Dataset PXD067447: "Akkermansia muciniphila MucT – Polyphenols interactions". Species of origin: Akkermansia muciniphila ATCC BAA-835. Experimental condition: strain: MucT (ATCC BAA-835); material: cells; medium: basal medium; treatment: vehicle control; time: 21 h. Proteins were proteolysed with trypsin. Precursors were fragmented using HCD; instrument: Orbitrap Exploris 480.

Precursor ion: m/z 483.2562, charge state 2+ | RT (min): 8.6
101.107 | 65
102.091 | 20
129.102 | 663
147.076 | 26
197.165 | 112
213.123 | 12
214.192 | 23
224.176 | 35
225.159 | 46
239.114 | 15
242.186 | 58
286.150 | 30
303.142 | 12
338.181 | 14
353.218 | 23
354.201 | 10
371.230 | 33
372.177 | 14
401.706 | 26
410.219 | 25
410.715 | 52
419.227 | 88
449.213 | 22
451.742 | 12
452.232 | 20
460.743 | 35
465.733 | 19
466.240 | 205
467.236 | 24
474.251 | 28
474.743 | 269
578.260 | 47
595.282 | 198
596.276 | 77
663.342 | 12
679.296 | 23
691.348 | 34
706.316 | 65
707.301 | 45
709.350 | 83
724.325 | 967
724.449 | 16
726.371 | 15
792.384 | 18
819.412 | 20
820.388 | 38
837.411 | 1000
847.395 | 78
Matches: {"KLEEYRQ": "99%"}
Elemental formula: C42H68N12O14
Error: +0.1 ppm
Explained intensity: 69%
Cleavages seen: 5 of 6
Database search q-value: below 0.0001
Protein: Adenylate kinase (adk, B2UQN1)
Protein positions: 210-216
Species: Akkermansia muciniphila
Measured neutral mass: 964.498 Da
Order taken from the database: Y5-R6
Interpreted peaks:
101.107 | 65 "a1"
102.091 | 20 "none"
129.102 | 663 "none"
147.076 | 26 "y1"
197.165 | 112 "none"
213.123 | 12 "none"
214.192 | 23 "a2"
224.176 | 35 "b2-H2O"
225.159 | 46 "b2-NH3"
239.114 | 15 "none"
242.186 | 58 "b2"
286.150 | 30 "y2-NH3"
303.142 | 12 "none"
338.181 | 14 "none"
353.218 | 23 "b3-H2O"
354.201 | 10 "b3-NH3"
371.230 | 33 "b3"
372.177 | 14 "int(LEE)"
401.706 | 26 "b6-NH3++"
410.219 | 25 "b6++"
410.715 | 52 "none"
419.227 | 88 "none"
449.213 | 22 "y3-NH3"
451.742 | 12 "none"
452.232 | 20 "none"
460.743 | 35 "none"
465.733 | 19 "none"
466.240 | 205 "y3"
467.236 | 24 "none"
474.251 | 28 "prec-H2O++"
474.743 | 269 "prec-NH3++"
578.260 | 47 "y4-NH3"
595.282 | 198 "y4"
596.276 | 77 "none"
663.342 | 12 "none"
679.296 | 23 "none"
691.348 | 34 "none"
706.316 | 65 "y5-H2O"
707.301 | 45 "y5-NH3"
709.350 | 83 "none"
724.325 | 967 "y5"
724.449 | 16 "none"
726.371 | 15 "none"
792.384 | 18 "none"
819.412 | 20 "none"
820.388 | 38 "y6-NH3"
837.411 | 1000 "y6"
847.395 | 78 "none"